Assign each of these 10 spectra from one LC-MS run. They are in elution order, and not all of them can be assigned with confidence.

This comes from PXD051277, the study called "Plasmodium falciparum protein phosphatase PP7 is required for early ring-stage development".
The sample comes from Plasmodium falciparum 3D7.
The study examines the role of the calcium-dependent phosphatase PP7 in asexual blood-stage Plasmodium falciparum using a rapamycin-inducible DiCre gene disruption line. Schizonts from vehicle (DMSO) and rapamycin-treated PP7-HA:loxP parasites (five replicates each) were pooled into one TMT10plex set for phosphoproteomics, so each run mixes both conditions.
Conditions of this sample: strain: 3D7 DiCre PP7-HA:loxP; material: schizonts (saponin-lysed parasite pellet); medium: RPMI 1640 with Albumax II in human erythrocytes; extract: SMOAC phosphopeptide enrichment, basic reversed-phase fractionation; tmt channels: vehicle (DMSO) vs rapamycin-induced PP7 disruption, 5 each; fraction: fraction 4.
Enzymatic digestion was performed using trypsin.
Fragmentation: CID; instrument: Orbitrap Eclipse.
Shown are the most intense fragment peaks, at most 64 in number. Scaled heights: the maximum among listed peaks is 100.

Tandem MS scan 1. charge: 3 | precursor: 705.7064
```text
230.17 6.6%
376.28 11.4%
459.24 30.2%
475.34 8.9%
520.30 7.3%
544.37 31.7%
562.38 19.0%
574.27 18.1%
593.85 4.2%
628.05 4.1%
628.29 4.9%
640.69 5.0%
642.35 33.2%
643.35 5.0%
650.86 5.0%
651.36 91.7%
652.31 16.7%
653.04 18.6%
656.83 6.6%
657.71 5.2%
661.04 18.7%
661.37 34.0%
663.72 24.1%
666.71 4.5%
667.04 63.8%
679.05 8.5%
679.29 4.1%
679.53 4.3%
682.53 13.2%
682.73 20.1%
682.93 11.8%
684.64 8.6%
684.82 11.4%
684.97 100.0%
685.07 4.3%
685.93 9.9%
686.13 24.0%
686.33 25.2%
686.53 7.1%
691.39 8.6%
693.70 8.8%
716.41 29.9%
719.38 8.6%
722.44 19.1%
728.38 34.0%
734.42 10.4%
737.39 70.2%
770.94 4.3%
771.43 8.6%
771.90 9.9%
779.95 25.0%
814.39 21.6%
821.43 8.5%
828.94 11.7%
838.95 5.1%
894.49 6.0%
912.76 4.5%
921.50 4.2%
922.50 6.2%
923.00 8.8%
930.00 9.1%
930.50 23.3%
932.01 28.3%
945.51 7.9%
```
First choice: (tmt)-NDDRVK(tmt)N(deam)GDS(ph)VK(tmt)
Reliability: 0.90
Alternative assignments: nothing close
Theoretical neutral mass: 2114.0977 Da
Precursor error: -0.2 ppm
Bond coverage: 7 of 11
Peak assignments:
| m/z | ion |
|---|---|
| 376.28 | y1 |
| 475.34 | y2 |
| 814.39 | y5 |
| 771.43 | y9 2+ |
| 828.94 | y10 2+ |
| 459.24 | b2 |
| 574.27 | b3 |
| 593.85 | b6 2+ |
| 651.36 | b7 2+ |
| 737.39 | b9 2+ |
| 544.37 | y3-H3PO4 |
| 716.41 | y5-H3PO4 |
| 722.44 | y9-H3PO4 2+ |
| 779.95 | y10-H3PO4 2+ |
| 728.38 | b9-H2O 2+ |
| 771.90 | b10-H3PO4 2+ |
| 821.43 | b11-H3PO4 2+ |
| 230.17 | tag ion |

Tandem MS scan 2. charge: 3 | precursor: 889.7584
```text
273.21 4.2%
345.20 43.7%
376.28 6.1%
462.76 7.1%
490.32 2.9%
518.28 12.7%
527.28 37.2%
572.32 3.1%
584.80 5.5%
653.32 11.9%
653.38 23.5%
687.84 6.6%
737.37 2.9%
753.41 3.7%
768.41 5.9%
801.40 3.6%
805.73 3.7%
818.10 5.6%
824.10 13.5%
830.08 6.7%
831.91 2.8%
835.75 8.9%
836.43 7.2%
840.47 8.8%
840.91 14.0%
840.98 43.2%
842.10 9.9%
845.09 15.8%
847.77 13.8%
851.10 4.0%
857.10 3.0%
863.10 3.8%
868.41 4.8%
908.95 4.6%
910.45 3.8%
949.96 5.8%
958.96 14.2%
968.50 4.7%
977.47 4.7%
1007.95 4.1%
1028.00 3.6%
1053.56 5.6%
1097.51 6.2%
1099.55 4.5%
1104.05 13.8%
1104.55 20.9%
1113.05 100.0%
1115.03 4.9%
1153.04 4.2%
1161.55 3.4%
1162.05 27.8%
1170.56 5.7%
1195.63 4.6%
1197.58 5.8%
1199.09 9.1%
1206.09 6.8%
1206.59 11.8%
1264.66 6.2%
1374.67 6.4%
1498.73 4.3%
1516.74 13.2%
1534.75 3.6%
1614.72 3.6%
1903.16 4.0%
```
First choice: (tmt)-N(deam)GIT(ph)HTNQVSHDERDYNK(tmt)
Reliability: 0.90
Alternative assignments: nothing close
Theoretical neutral mass: 2666.2492 Da
Precursor error: +1.6 ppm
Bond coverage: 9 of 17
Peak assignments:
| m/z | ion |
|---|---|
| 376.28 | y1 |
| 490.32 | y2 |
| 653.38 | y3 |
| 768.41 | y4 |
| 462.76 | y5 2+ |
| 1053.56 | y6 |
| 527.28 | y6 2+ |
| 584.80 | y7 2+ |
| 653.32 | y8 2+ |
| 1162.05 | y17 2+ |
| 345.20 | b1 |
| 1614.72 | b12 |
| 1007.95 | b15 2+ |
| 518.28 | y6-H2O 2+ |
| 1374.67 | y9-H2O |
| 687.84 | y9-H2O 2+ |
| 737.37 | y10-H2O 2+ |
| 801.40 | y11-H2O 2+ |
| 908.95 | y13-H2O 2+ |
| 977.47 | y14-H2O 2+ |
| 1028.00 | y15-H3PO4 2+ |
| 1113.05 | y17-H3PO4 2+ |
| 1153.04 | y17-H2O 2+ |
| 1264.66 | b10-H3PO4 |
| 1516.74 | b12-H3PO4 |
| 958.96 | b15-H3PO4 2+ |
| 1097.51 | b17-H3PO4 2+ |
| 857.10 | precursor-H3PO4 3+ |

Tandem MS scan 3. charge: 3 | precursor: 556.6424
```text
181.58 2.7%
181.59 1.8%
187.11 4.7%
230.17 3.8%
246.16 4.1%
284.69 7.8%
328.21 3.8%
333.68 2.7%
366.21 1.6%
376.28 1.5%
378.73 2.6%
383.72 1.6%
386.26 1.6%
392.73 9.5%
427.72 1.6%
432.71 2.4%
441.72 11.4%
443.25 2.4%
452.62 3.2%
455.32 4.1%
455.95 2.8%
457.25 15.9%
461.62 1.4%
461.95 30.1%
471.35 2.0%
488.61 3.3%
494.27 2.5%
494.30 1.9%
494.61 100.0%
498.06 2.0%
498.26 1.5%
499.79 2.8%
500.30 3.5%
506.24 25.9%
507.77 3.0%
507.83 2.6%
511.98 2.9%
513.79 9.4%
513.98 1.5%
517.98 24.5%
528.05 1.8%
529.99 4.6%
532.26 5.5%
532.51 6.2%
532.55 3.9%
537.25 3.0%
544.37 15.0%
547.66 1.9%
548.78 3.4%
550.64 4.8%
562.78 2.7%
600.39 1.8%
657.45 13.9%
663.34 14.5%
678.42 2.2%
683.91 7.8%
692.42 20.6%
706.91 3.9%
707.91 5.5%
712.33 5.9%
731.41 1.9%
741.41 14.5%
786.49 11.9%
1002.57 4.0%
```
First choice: (tmt)-RLS(ph)SEEIK(tmt)PA
Reliability: 0.99
Alternative assignments: nothing close
Theoretical neutral mass: 1666.9061 Da
Precursor error: -0.4 ppm
Bond coverage: 5 of 9
Peak assignments:
| m/z | ion |
|---|---|
| 187.11 | y2 |
| 544.37 | y3 |
| 657.45 | y4 |
| 786.49 | y5 |
| 1002.57 | y7 |
| 333.68 | b3 2+ |
| 441.72 | b5 2+ |
| 506.24 | b6 2+ |
| 562.78 | b7 2+ |
| 741.41 | b8 2+ |
| 284.69 | b3-H3PO4 2+ |
| 328.21 | b4-H3PO4 2+ |
| 392.73 | b5-H3PO4 2+ |
| 432.71 | b5-H2O 2+ |
| 457.25 | b6-H3PO4 2+ |
| 513.79 | b7-H3PO4 2+ |
| 692.42 | b8-H3PO4 2+ |
| 550.64 | precursor-H2O 3+ |
| 600.39 | int EIK(tmt) |
| 230.17 | tag ion |

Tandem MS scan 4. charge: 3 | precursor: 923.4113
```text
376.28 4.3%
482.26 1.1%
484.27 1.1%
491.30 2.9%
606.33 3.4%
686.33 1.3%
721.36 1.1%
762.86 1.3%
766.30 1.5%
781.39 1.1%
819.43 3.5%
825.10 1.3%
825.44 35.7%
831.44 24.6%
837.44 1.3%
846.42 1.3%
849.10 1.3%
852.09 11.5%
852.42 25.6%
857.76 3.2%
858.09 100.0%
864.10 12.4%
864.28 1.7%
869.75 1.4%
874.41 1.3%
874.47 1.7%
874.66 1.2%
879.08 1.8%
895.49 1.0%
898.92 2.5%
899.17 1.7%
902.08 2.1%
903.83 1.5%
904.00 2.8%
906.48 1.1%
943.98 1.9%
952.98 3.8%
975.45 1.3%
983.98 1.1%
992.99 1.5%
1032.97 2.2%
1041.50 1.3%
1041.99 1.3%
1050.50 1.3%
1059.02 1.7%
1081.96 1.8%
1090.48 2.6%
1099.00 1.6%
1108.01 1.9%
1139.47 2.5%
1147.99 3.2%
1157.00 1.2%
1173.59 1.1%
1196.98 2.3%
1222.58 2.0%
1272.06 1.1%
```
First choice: (tmt)-NAS(ph)S(ph)DFK(tmt)RELNS(ph)DDDK(tmt)
Reliability: 0.85
Alternative assignments: nothing close
Theoretical neutral mass: 2767.2113 Da
Precursor error: +0.3 ppm
Bond coverage: 6 of 15
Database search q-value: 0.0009
Peak assignments:
| m/z | ion |
|---|---|
| 376.28 | y1 |
| 491.30 | y2 |
| 606.33 | y3 |
| 721.36 | y4 |
| 952.98 | y11 2+ |
| 864.28 | b5 |
| 762.86 | b8 2+ |
| 1081.96 | b13 2+ |
| 1139.47 | b14 2+ |
| 1196.98 | b15 2+ |
| 904.00 | y11-H3PO4 2+ |
| 943.98 | y11-H2O 2+ |
| 484.27 | b3-H3PO4 |
| 766.30 | b5-H3PO4 |
| 975.45 | b12-H3PO4 2+ |
| 1032.97 | b13-H3PO4 2+ |
| 1090.48 | b14-H3PO4 2+ |
| 1147.99 | b15-H3PO4 2+ |

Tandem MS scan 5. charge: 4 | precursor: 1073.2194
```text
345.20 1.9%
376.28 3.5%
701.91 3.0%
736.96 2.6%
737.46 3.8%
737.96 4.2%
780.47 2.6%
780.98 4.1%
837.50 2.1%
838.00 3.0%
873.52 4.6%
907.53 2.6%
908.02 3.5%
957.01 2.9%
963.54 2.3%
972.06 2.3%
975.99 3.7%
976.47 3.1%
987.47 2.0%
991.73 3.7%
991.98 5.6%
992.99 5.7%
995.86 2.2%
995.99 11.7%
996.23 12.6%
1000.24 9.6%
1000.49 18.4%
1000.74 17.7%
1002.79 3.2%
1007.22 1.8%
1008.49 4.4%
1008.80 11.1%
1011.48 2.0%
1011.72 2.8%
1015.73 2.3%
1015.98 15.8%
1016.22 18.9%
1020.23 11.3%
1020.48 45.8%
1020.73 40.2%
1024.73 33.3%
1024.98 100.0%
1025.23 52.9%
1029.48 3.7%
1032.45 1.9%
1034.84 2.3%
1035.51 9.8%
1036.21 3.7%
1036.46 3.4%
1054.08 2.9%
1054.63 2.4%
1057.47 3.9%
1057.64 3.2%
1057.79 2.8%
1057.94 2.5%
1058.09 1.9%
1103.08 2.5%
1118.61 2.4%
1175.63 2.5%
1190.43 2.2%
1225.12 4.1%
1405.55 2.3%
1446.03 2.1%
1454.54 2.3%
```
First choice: (tmt)-DIHNNNNS(ph)S(ph)DNNDDEYQS(ph)ANSPVESDIVK(tmt)K(tmt)
Reliability: 0.35
Alternative assignments: nothing close
Peak assignments:
| m/z | ion |
|---|---|
| 376.28 | y1 |
| 736.96 | y9 2+ |
| 780.47 | y10 2+ |
| 837.50 | y11 2+ |
| 345.20 | b1 |
| 907.53 | y13-H3PO4 2+ |
| 737.46 | y9 2+ M+1 |
| 737.96 | y9 2+ M+2 |
| 780.98 | y10 2+ M+1 |
| 838.00 | y11 2+ M+1 |
| 908.02 | y13-H3PO4 2+ M+1 |

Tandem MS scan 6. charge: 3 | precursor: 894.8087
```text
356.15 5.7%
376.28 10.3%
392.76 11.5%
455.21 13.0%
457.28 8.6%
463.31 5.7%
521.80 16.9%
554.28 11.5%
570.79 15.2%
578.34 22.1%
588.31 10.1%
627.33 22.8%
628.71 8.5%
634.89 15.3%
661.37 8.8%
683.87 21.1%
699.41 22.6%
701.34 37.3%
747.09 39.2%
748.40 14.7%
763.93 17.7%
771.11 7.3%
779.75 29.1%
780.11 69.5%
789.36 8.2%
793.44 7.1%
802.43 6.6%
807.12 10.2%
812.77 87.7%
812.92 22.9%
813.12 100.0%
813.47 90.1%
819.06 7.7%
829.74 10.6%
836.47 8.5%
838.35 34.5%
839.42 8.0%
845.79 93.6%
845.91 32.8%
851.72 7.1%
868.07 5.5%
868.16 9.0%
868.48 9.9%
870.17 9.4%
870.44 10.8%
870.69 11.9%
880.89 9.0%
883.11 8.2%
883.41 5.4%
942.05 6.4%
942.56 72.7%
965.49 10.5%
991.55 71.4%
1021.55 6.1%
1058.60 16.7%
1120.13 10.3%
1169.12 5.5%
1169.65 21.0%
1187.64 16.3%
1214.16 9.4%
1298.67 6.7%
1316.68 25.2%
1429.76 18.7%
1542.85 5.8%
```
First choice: (tmt)-K(tmt)QS(ph)EEIIEEK(tmt)PEEVVE
Reliability: 0.99
Alternative assignments: nothing close
Theoretical neutral mass: 2681.4021 Da
Precursor error: +0.8 ppm
Bond coverage: 7 of 15
Peak assignments:
| m/z | ion |
|---|---|
| 701.34 | y6 |
| 1058.60 | y7 |
| 1187.64 | y8 |
| 1316.68 | y9 |
| 1429.76 | y10 |
| 1542.85 | y11 |
| 570.79 | b5 2+ |
| 627.33 | b6 2+ |
| 683.87 | b7 2+ |
| 748.40 | b8 2+ |
| 812.92 | b9 2+ |
| 991.55 | b10 2+ |
| 1169.12 | b13 2+ |
| 1298.67 | y9-H2O |
| 392.76 | b3-H3PO4 2+ |
| 457.28 | b4-H3PO4 2+ |
| 521.80 | b5-H3PO4 2+ |
| 578.34 | b6-H3PO4 2+ |
| 634.89 | b7-H3PO4 2+ |
| 699.41 | b8-H3PO4 2+ |
| 763.93 | b9-H3PO4 2+ |
| 942.56 | b10-H3PO4 2+ |
| 1120.13 | b13-H3PO4 2+ |
| 356.15 | int PEE |
| 455.21 | int PEEV |
| 554.28 | int PEEVV |

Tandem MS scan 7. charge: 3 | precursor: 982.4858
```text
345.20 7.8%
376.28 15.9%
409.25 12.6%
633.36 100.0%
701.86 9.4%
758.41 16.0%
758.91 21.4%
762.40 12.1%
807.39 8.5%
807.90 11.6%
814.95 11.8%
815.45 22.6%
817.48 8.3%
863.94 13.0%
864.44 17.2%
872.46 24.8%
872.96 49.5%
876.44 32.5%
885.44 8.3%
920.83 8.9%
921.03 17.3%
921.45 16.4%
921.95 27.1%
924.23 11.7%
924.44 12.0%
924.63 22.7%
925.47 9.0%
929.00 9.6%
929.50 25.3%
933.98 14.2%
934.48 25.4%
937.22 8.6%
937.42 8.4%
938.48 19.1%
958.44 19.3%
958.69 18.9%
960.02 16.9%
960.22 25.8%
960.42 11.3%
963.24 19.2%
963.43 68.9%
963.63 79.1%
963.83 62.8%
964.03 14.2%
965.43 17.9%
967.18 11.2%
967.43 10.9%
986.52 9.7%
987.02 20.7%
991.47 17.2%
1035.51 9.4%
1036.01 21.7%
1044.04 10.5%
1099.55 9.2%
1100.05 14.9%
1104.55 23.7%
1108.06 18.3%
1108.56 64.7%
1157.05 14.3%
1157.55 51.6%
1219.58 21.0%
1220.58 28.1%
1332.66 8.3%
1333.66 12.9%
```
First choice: (tmt)-DK(tmt)DVSNSS(ph)ELLDLDNEPC(cam)K(tmt)
Reliability: 0.40
Alternative assignments: (tmt)-DK(tmt)DVSNS(ph)SELLDLDNEPC(cam)K(tmt), probability 0.35; (tmt)-DK(tmt)DVS(ph)NSSELLDLDNEPC(cam)K(tmt), probability 0.25
Peak assignments (top candidate):
| m/z | ion |
|---|---|
| 376.28 | y1 |
| 633.36 | y3 |
| 762.40 | y4 |
| 876.44 | y5 |
| 991.47 | y6 |
| 1104.55 | y7 |
| 1219.58 | y8 |
| 1332.66 | y9 |
| 345.20 | b1 |
| 817.48 | b3 |
| 409.25 | b3 2+ |
| 807.39 | b10 2+ |
| 863.94 | b11 2+ |
| 921.45 | b12 2+ |
| 1035.51 | b14 2+ |
| 1157.05 | b16 2+ |
| 701.86 | b9-H3PO4 2+ |
| 758.41 | b10-H3PO4 2+ |
| 814.95 | b11-H3PO4 2+ |
| 872.46 | b12-H3PO4 2+ |
| 929.00 | b13-H3PO4 2+ |
| 986.52 | b14-H3PO4 2+ |
| 1108.06 | b16-H3PO4 2+ |
| 758.91 | b10-H3PO4 2+ M+1 |
| 807.90 | b10 2+ M+1 |
| 815.45 | b11-H3PO4 2+ M+1 |
| 864.44 | b11 2+ M+1 |
| 872.96 | b12-H3PO4 2+ M+1 |
| 921.95 | b12 2+ M+1 |
| 987.02 | b14-H3PO4 2+ M+1 |
| 1036.01 | b14 2+ M+1 |
| 1220.58 | y8 M+1 |
| 1333.66 | y9 M+1 |

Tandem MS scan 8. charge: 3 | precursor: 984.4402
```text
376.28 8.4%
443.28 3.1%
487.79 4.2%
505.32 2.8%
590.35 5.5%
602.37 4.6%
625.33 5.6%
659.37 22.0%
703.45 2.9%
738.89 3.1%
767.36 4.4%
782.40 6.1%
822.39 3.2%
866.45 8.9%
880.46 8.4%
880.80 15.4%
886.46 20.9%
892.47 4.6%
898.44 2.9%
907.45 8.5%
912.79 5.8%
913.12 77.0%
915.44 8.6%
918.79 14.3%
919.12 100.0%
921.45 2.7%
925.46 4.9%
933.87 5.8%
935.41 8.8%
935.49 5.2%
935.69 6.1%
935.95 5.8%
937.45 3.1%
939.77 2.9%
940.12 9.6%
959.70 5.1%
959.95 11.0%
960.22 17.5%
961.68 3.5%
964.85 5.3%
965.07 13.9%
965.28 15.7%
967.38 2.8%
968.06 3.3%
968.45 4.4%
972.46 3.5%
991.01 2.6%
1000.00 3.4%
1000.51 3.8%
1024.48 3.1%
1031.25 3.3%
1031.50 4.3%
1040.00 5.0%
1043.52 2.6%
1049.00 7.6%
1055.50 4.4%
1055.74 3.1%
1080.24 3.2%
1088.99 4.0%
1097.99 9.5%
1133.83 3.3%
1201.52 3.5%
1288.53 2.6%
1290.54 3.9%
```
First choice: (tmt)-NVFS(ph)PST(ph)S(ph)VSNIC(cam)DDRDIVK(tmt)
Reliability: 0.50
Alternative assignments: (tmt)-NVFS(ph)PS(ph)TS(ph)VSNIC(cam)DDRDIVK(tmt), probability 0.20; (tmt)-NVFS(ph)PST(ph)SVS(ph)NIC(cam)DDRDIVK(tmt), probability 0.15; (tmt)-NVFS(ph)PS(ph)TSVS(ph)NIC(cam)DDRDIVK(tmt), probability 0.10
Peak assignments (top candidate):
| m/z | ion |
|---|---|
| 376.28 | y1 |
| 703.45 | y4 |
| 487.79 | y6 2+ |
| 625.33 | y8 2+ |
| 738.89 | y10 2+ |
| 782.40 | y11 2+ |
| 915.44 | y13 2+ |
| 1097.99 | y16 2+ |
| 443.28 | b2 |
| 590.35 | b3 |
| 1288.53 | b19 2+ |
| 866.45 | y13-H3PO4 2+ |
| 1049.00 | y16-H3PO4 2+ |
| 1088.99 | y16-H2O 2+ |
| 659.37 | b4-H3PO4 |
| 1024.48 | b7-H3PO4 |
| 1290.54 | b9-H3PO4 |

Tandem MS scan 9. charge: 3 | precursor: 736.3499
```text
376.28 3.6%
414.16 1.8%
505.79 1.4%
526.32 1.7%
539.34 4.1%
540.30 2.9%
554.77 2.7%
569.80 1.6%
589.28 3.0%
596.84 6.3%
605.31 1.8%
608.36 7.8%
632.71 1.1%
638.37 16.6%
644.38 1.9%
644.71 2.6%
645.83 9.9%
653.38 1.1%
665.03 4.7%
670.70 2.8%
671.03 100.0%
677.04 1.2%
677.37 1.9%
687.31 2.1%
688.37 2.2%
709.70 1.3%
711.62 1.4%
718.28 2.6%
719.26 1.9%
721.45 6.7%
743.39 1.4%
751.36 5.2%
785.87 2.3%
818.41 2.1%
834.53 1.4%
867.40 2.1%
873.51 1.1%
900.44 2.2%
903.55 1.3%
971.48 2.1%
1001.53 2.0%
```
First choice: (tmt)-NIS(ph)LYAHS(ph)IIS(ph)YK(tmt)
Reliability: 0.95
Alternative assignments: nothing close
Theoretical neutral mass: 2206.0283 Da
Precursor error: -0.2 ppm
Bond coverage: 6 of 12
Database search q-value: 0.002
Peak assignments:
| m/z | ion |
|---|---|
| 376.28 | y1 |
| 539.34 | y2 |
| 900.44 | b5 |
| 971.48 | b6 |
| 554.77 | b7 2+ |
| 751.36 | b10 2+ |
| 608.36 | y3-H3PO4 |
| 721.45 | y4-H3PO4 |
| 834.53 | y5-H3PO4 |
| 1001.53 | y6-H3PO4 |
| 569.80 | y7-H3PO4 2+ |
| 605.31 | y8-H3PO4 2+ |
| 743.39 | y10-H3PO4 2+ |
| 526.32 | b3-H3PO4 |
| 873.51 | b6-H3PO4 |
| 505.79 | b7-H3PO4 2+ |
| 589.28 | b8-H3PO4 2+ |
| 645.83 | b9-H3PO4 2+ |
| 785.87 | b11-H3PO4 2+ |
| 867.40 | b12-H3PO4 2+ |

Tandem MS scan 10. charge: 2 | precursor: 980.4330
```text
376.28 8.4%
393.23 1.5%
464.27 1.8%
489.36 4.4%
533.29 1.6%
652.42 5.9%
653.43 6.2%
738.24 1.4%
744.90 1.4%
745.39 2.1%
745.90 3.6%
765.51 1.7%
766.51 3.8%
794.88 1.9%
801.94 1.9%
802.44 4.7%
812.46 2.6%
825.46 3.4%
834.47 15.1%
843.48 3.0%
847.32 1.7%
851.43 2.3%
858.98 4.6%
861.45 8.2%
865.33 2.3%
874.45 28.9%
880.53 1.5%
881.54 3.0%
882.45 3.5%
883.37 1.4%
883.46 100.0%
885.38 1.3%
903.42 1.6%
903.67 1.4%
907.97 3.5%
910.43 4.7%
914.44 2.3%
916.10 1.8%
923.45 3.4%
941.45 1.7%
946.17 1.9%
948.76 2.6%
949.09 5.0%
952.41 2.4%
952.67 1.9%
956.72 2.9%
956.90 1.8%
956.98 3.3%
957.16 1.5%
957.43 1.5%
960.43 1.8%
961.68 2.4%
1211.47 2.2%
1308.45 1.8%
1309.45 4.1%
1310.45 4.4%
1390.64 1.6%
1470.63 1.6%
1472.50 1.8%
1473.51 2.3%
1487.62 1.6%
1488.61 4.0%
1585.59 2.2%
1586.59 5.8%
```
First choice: (tmt)-YAS(ph)S(ph)TT(ph)DIYIK(tmt)
Reliability: 0.35
Alternative assignments: (tmt)-YAS(ph)S(ph)T(ph)TDIYIK(tmt), probability 0.30; (tmt)-YAS(ph)ST(ph)T(ph)DIYIK(tmt), probability 0.20; (tmt)-YASS(ph)T(ph)T(ph)DIYIK(tmt), probability 0.05
Peak assignments (top candidate):
| m/z | ion |
|---|---|
| 376.28 | y1 |
| 489.36 | y2 |
| 652.42 | y3 |
| 765.51 | y4 |
| 880.53 | y5 |
| 393.23 | b1 |
| 464.27 | b2 |
| 1308.45 | b8 |
| 533.29 | b3-H3PO4 |